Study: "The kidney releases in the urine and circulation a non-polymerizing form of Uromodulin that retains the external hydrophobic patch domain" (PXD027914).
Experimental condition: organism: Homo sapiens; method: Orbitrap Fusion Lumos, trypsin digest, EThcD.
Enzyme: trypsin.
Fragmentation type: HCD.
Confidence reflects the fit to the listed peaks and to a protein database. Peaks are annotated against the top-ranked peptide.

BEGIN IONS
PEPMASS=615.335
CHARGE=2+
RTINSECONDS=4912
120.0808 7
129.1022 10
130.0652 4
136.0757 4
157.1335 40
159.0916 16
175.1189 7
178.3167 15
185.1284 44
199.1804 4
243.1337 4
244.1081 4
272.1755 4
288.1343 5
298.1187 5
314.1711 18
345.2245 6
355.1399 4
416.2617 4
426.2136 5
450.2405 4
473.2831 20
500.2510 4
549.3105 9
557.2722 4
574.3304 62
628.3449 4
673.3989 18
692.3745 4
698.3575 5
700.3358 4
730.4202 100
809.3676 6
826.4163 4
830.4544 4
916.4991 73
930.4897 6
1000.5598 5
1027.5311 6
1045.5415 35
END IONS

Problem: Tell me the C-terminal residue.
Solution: Arginine [R].

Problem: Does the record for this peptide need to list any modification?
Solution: No, nothing to report.

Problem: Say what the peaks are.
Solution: y(1) = 175.1189; y(3) = 345.2245; y(4) = 416.2617; y(5) = 473.2831; y(6) = 574.3304; y(7) = 673.3989; y(8) = 730.4202; y(9) = 916.4991; y(10) = 1045.5415; b(2) = 185.1284; b(3) = 314.1711; b(4) = 500.2510; b(5) = 557.2722; y(9)-NH3++ = 450.2405; y(10)-H2O = 1027.5311; a(2) = 157.1335; LE internal = 243.1337; WG internal = 244.1081; immonium W = 159.0916

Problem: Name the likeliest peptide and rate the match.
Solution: ALEWGVTGAGLR, confident

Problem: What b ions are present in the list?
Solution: b2, b3, b4 and b5.

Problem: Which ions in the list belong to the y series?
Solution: y1, y3, y4, y5, y6, y7, y8, y9 and y10.

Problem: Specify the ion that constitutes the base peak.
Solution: For m/z 730.4202, the assignment is y(8): the last 8 residues (GVTGAGLR), charge 1+.

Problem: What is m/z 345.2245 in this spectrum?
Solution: m/z 345.2245 is labelled y(3), which refers to the last 3 residues (GLR), charge 1+.